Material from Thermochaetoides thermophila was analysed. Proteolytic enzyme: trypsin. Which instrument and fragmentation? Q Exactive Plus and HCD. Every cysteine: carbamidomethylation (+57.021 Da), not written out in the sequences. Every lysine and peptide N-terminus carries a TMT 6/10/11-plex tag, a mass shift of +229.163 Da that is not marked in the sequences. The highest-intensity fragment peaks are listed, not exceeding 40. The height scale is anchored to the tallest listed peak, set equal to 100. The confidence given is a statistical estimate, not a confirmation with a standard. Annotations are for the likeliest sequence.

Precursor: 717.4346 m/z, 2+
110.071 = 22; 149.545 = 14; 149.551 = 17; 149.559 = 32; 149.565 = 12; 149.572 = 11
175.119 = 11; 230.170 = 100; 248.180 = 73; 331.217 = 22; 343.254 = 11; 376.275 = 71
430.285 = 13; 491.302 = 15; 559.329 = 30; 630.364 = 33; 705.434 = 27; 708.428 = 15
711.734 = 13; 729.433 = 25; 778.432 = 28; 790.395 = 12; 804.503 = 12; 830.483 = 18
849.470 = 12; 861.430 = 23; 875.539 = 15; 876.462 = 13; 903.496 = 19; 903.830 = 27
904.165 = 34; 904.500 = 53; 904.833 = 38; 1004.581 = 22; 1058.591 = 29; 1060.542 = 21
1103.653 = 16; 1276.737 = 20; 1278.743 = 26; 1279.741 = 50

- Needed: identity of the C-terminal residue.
  Residue: lysine (K).

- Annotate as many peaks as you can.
  230.170,intact tag
376.275,y1
630.364,b4
559.329,b3
1058.591,b8
705.434,y4
729.433,b5
331.217,b1
1004.581,y7
830.483,b6
1103.653,y8
875.539,y6
708.428,parent-18(2+)
491.302,y2
430.285,b2
804.503,y5

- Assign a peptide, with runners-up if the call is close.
  1) TVEAVTIN[Deamidated]K (99%)

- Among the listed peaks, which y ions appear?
  y1, y2, y4, y5, y6, y7 and y8.

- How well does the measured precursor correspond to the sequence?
  Calculation gives m/z 717.4344, hence an error of +0.2 ppm.

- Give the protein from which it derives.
  acetyl-CoA C-acetyltransferase (CTHT_0034340, G0S665, Chaetomium thermophilum), residues 110 to 118.

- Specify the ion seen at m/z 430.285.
  m/z: 430.285 | Ion: b2 | Description: the first 2 residues (TV), charge 1+